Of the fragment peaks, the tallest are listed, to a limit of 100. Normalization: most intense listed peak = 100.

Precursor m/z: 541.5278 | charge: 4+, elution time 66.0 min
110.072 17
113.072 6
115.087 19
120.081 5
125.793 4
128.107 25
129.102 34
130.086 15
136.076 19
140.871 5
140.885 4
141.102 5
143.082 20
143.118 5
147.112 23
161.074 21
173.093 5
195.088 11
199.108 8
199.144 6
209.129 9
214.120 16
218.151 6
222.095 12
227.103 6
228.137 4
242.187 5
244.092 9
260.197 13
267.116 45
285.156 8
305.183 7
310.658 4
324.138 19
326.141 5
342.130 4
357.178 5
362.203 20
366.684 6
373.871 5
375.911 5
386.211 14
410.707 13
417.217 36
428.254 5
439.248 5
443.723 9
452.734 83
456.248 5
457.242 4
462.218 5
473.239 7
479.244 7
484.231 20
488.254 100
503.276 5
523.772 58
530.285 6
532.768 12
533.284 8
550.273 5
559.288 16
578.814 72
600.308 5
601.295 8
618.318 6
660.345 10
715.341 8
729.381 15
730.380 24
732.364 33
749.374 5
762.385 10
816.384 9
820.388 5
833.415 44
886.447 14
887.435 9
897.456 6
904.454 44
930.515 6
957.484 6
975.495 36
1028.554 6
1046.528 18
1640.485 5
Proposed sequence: (+42.01)-LAQQHAAAAAAAAAATNQQGSAK
Probability correct: 75%
Close rivals: none close
Precursor neutral mass: 2162.082 Da
Peak identities: 110.072 imm H | 115.087 int(AA-CO) | 128.107 a_1 | 129.102 y_1-H2O | 130.086 y_1-NH3 | 143.082 int(AA) | 147.112 y_1 | 173.093 y_4-NH3^2 | 199.144 a_2 | 209.129 b_2-H2O | 214.120 int(AAA) | 218.151 y_2 | 285.156 int(AAAA) | 305.183 y_3 | 310.658 b_5^2 | 362.203 y_4 | 366.684 y_7^2 | 417.217 b_8^2 | 443.723 b_9-H2O^2 | 452.734 b_9^2 | 473.239 y_5-NH3 | 479.244 b_10-H2O^2 | 488.254 b_10^2 | 523.772 b_11^2 | 550.273 y_12-H2O^2 | 559.288 b_12^2 | 600.308 y_6-H2O | 601.295 y_6-NH3 | 618.318 y_6 | 715.341 y_7-NH3 | 732.364 y_7 | 762.385 b_7 | 816.384 b_8-NH3 | 833.415 b_8 | 886.447 b_9-H2O | 887.435 b_9-NH3 | 904.454 b_9 | 957.484 b_10-H2O | 975.495 b_10 | 1046.528 b_11

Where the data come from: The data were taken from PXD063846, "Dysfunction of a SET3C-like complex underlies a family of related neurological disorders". The sample material stems from Mus musculus. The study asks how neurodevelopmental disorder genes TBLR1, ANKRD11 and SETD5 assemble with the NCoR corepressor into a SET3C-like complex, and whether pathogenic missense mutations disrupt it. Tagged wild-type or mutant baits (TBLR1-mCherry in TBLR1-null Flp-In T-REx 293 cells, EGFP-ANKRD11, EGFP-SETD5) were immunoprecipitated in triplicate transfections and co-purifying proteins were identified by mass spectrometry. The sample: strain: Flp-In T-REx 293; material: cells; genotype: TBLR1 knockout; treatment: bait: wild-type TBLR1-mCherry. The protein sample was treated with trypsin for digestion. Precursor fragmentation: HCD.